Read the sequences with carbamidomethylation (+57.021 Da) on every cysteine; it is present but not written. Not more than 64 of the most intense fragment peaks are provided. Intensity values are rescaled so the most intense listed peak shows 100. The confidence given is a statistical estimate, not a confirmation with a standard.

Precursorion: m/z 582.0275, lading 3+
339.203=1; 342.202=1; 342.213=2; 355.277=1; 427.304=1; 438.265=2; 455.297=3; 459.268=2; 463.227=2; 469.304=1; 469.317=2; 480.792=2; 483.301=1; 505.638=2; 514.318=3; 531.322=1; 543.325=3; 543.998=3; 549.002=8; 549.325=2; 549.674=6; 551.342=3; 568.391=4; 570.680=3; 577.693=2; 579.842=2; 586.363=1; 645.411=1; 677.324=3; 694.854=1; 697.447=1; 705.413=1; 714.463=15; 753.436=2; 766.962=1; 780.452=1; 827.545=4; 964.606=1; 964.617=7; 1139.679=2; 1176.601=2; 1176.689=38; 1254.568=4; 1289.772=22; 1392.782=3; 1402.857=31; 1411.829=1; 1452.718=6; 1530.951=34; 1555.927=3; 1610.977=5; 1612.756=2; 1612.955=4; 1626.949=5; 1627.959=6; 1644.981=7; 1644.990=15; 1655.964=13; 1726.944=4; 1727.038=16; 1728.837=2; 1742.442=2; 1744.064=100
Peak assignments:
342.213  b3+
427.304  a4+
438.265  b4-NH3+
455.297  b4+
459.268  b8++
463.227  internal-IPDH
469.317  internal-NKLI
531.322  y9-H2O++
549.002  y14+++
568.391  b5+
579.842  b10++
586.363  y5+
697.447  y6-NH3+
714.463  y6+
780.452  b7+
827.545  y7+
964.606  y8+
1176.689  y10+
1289.772  y11+
1402.857  y12+
1530.951  y13+
1555.927  b13+
1612.955  b14+
1626.949  y14-H2O+
1627.959  y14-NH3+
1644.990  y14+
1744.064  precursor+
Candidates:
* VNKLIPDHIKRQLGL	confident
Modified residues: none; Calculated mass: 1743.0519 Da; Observed mass: 1743.061 Da

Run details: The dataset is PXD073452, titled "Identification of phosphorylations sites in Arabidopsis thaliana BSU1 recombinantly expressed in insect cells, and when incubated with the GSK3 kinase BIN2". Species of origin: Arabidopsis thaliana. The study maps in vitro phosphorylation sites of the Arabidopsis phosphatase BSU1 (Kelch domain, phosphatase domain and full-length protein) expressed in baculovirus-infected insect cells. The proteins were analysed alone (control) or after incubation with the GSK3 kinase BIN2 expressed in E. coli, with ATP and MgCl2. Digestion enzyme: chymotrypsin.